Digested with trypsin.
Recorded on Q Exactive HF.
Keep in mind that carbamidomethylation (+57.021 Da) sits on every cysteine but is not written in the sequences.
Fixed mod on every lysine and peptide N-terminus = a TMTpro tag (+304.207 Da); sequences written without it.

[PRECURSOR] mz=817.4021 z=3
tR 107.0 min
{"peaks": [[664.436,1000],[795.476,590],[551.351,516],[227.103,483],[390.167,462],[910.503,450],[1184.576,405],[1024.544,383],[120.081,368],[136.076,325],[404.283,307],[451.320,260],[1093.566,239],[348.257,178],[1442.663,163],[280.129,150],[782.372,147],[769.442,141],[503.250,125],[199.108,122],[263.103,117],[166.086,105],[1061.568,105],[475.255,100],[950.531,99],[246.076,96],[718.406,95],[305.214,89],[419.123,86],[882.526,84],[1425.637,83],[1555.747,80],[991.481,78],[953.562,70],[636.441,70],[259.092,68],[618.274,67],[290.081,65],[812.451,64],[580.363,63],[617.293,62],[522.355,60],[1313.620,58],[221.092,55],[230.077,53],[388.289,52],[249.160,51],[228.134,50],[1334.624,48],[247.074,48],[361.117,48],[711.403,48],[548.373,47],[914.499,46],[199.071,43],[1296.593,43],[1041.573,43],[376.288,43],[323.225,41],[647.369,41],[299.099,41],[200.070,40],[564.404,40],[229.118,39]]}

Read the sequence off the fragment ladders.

The precursor has m/z 817.4021 and charge 3+, which gives a neutral mass of 2449.184 Da.

The y series is read from the C-terminus and starts from water plus a proton (19.018):
y1 166.086: +147.068 = F
y2 280.129: +114.043 = N
y 782.372: +502.243 = a stretch of undetermined residues
From: last y ion; to: whole peptide (MH+); difference: 1667.82 = a stretch of undetermined residues

b ladder, starting at 1.007 for a proton, read from the N-terminus:
b1 404.283: +403.276 = V with the terminal +304.21
b2 551.351: +147.068 = F
b3 664.436: +113.085 = L/I
b4 795.476: +131.040 = M
b5 910.503: +115.027 = D
b6 1024.544: +114.041 = N
b7 1184.576: +160.032 = C(+57.02)
b8 1313.620: +129.044 = E
b9 1442.663: +129.043 = E
b10 1555.747: +113.084 = L/I

Given the precursor mass, the b ion at 1555.747 and the y ion at 782.372 break bonds that are 113.08 apart: L/I

Combined: VFLMDNCEELL{502.243}NF. These steps give only the mass of each gap. Read L as L or I.

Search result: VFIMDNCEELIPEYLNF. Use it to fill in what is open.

The gap of 502.243 is PEYL, calculated 502.243.
Calculated mass 2449.187 Da; observed 2449.184 Da.

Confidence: firm, 99%
Fragment assignments:
m/z 120.081: imm(F)
m/z 136.076: imm(Y)
m/z 166.086: y1
m/z 199.108: internal-PE-CO
m/z 227.103: internal-PE
m/z 228.134: internal-LN
m/z 230.077: internal-DN
m/z 247.074: internal-MD
m/z 259.092: internal-EE
m/z 263.103: y2-NH3
m/z 280.129: y2
m/z 290.081: internal-CE
m/z 305.214: cleaved tag
m/z 361.117: internal-MDN
m/z 376.288: a1
m/z 390.167: internal-PEY
m/z 404.283: b1
m/z 419.123: internal-CEE
m/z 503.250: internal-IPEY
m/z 551.351: b2
m/z 617.293: internal-PEYLN
m/z 636.441: a3
m/z 664.436: b3
m/z 782.372: y6
m/z 795.476: b4
m/z 910.503: b5
m/z 1024.544: b6
m/z 1184.576: b7
m/z 1296.593: b8-NH3
m/z 1313.620: b8
m/z 1425.637: b9-NH3
m/z 1442.663: b9
m/z 1555.747: b10